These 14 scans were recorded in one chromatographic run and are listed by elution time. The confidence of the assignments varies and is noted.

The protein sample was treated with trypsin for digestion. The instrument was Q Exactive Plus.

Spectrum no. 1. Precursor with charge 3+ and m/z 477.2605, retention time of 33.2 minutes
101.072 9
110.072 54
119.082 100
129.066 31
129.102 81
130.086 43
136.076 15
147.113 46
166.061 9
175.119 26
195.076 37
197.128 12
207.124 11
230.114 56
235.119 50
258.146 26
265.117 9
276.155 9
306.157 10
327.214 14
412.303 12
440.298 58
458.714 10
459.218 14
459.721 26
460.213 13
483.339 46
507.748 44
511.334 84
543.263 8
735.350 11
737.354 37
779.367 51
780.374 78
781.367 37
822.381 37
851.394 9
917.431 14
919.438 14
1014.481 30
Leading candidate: RLGLAPSSKDEEK (very high)
Calculated mass: 1428.7573 Da
Organism: Plasmodium berghei
Peak assignments:
- 129.10: y1-H2O+
- 130.09: y1-NH3+
- 147.11: y1+
- 258.15: y2-H2O+
- 276.16: y2+
- 327.21: b3+
- 412.30: a4+
- 440.30: b4+
- 483.34: a5+
- 511.33: b5+
- 735.35: y6+
- 822.38: y7+
- 919.44: y8+

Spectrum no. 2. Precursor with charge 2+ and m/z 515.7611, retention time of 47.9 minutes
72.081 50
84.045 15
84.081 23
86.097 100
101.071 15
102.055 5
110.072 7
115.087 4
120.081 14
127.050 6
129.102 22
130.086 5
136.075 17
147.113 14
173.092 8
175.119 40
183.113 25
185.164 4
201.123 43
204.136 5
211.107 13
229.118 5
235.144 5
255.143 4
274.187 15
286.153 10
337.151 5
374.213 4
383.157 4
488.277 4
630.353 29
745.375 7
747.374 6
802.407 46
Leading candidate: EVGDINEVR (high)
Calculated mass: 1029.5091 Da
Organism: Plasmodium berghei
Peak assignments:
- 72.08: immonium V
- 84.05: immonium E-H2O
- 86.10: immonium L/I
- 102.06: a1+
- 175.12: y1+
- 201.12: a2+
- 211.11: b2-H2O+
- 229.12: b2+
- 274.19: y2+
- 383.16: b4-H2O+
- 630.35: y5+
- 745.38: y6+
- 802.41: y7+

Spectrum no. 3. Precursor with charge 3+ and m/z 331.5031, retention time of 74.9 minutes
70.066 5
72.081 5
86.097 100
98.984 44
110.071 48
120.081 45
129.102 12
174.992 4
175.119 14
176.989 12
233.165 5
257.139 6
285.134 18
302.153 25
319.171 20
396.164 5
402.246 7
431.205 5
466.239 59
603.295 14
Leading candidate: LEFHFSGR (high)
Calculated mass: 991.4876 Da
Peak assignments:
- 86.10: immonium L/I
- 110.07: immonium H
- 120.08: immonium F
- 175.12: y1+
- 257.14: int. FH-CO
- 285.13: int. FH
- 302.15: y5++
- 319.17: y3+
- 431.21: y7-H2O++
- 466.24: y4+
- 603.30: y5+

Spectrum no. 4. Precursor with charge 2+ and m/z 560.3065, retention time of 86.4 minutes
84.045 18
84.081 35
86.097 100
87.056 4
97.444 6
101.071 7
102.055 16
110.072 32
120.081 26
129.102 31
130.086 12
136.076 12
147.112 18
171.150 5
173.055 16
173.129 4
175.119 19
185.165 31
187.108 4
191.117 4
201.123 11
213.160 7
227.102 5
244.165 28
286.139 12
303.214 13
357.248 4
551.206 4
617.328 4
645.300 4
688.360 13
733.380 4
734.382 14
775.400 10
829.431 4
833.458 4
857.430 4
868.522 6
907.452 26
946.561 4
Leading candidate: LVSSNFDLPK (moderate)
Peak assignments:
- 84.08: immonium K-NH3
- 86.10: immonium L/I
- 87.06: immonium N
- 120.08: immonium F
- 129.10: y1-H2O+
- 130.09: y1-NH3+
- 147.11: y1+
- 185.17: a2+
- 187.11: int. VS
- 213.16: b2+
- 244.17: y2+
- 357.25: y3+
- 733.38: y6+
- 907.45: y8+

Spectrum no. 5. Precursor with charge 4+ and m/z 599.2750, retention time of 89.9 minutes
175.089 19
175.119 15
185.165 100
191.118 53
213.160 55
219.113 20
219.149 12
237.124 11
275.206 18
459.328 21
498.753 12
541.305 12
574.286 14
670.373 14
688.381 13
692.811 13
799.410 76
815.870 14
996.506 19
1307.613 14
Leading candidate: VLFAMSDYC[+57.0215]C[+57.0215]SEKDNDALKK (high)
Calculated mass: 2393.0702 Da
Organism: Plasmodium berghei
Peak assignments:
- 185.17: a2+
- 191.12: int. FA-CO
- 213.16: b2+
- 219.11: int. FA
- 275.21: y2+
- 459.33: y4+
- 815.87: y13++
- 1307.61: y11+

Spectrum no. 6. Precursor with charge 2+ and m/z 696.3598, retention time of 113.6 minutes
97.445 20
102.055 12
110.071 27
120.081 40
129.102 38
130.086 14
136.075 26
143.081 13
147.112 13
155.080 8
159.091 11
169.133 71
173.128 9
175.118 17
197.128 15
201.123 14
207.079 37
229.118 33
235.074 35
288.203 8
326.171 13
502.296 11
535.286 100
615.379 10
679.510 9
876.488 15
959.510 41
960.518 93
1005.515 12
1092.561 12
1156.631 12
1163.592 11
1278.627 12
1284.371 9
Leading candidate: IDASENFLNQLK (high)
Calculated mass: 1390.7092 Da
Organism: Plasmodium berghei
Peak assignments:
- 102.06: immonium E
- 120.08: immonium F
- 129.10: y1-H2O+
- 130.09: y1-NH3+
- 147.11: y1+
- 201.12: a2+
- 229.12: b2+
- 502.30: y4+
- 615.38: y5+
- 876.49: y7+
- 1092.56: y9+
- 1163.59: y10+
- 1278.63: y11+

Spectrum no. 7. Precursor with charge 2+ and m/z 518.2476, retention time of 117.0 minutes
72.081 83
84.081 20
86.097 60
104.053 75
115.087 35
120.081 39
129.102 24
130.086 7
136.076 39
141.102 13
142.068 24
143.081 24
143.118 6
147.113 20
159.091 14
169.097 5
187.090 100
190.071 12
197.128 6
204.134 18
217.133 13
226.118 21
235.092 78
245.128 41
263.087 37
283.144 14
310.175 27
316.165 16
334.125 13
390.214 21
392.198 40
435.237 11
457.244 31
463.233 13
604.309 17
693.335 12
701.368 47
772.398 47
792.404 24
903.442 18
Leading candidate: not identified

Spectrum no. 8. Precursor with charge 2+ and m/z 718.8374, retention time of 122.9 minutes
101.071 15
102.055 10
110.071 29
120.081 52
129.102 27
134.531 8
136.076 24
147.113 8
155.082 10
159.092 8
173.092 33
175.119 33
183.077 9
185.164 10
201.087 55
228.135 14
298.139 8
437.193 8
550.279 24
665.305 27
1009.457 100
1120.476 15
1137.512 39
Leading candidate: unidentified

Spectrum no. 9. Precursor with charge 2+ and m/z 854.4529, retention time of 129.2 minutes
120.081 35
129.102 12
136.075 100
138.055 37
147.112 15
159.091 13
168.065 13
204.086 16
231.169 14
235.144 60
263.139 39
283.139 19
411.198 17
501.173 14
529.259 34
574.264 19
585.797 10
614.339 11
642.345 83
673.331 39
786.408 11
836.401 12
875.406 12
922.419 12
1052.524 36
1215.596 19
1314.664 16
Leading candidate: none found

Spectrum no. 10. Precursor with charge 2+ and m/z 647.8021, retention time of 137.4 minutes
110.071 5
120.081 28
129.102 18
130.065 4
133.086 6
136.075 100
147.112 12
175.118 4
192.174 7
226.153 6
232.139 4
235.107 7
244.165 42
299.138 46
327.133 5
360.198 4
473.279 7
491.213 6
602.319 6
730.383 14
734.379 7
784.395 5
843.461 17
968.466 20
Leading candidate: YYSFFDLDPK (high)
Calculated mass: 1293.5918 Da
Peak assignments:
- 120.08: immonium F
- 129.10: y1-H2O+
- 136.08: immonium Y
- 147.11: y1+
- 226.15: y2-H2O+
- 235.11: int. SF
- 244.17: y2+
- 299.14: a2+
- 327.13: b2+
- 491.21: int. FDLD
- 968.47: y8+

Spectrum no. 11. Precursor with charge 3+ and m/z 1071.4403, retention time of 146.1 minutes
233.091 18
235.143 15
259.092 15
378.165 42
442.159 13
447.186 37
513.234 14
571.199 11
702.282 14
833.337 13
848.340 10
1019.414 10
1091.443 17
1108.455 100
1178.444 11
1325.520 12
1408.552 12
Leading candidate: VYDYYETDEFTVEEYSAPFSDGSEQGNA (low)
Peak assignments:
- 235.14: a2+
- 259.09: int. EE
- 378.17: b3+
- 442.16: int. YDY
- 447.19: int. PFSD
- 571.20: int. DYYE
- 833.34: b6+
- 1108.46: y11+
- 1178.44: b9+
- 1325.52: b10+
- 1408.55: b11-H2O+

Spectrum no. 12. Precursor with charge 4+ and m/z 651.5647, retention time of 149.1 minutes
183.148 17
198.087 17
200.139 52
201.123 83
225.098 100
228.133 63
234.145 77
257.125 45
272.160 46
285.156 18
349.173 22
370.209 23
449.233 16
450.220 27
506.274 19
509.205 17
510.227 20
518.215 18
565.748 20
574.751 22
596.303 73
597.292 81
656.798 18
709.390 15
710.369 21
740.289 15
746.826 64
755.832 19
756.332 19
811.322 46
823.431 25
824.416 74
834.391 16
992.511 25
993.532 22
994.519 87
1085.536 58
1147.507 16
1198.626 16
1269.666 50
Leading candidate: not identified

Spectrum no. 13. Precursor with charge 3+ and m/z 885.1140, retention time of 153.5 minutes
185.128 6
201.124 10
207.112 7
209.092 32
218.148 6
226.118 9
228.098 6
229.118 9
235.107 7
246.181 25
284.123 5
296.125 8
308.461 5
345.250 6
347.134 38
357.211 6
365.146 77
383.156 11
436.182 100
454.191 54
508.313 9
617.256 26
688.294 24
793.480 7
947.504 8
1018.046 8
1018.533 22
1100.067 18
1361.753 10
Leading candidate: unassigned

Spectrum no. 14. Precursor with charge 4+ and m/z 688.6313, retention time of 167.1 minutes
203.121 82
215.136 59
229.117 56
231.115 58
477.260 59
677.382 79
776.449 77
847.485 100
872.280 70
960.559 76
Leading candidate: VMNIFLKDSITTWEILAVSLSDKK (moderate) or LMNVFLKDSITTWEILAVSLSDKK (very low)
More than one sequence is compatible with the scan.
Peak assignments (first sequence):
- 203.12: a2+
- 215.14: int. IT
- 231.12: b2+
- 477.26: y4+
- 677.38: y6+
- 776.45: y7+
- 847.49: y8+
- 960.56: y9+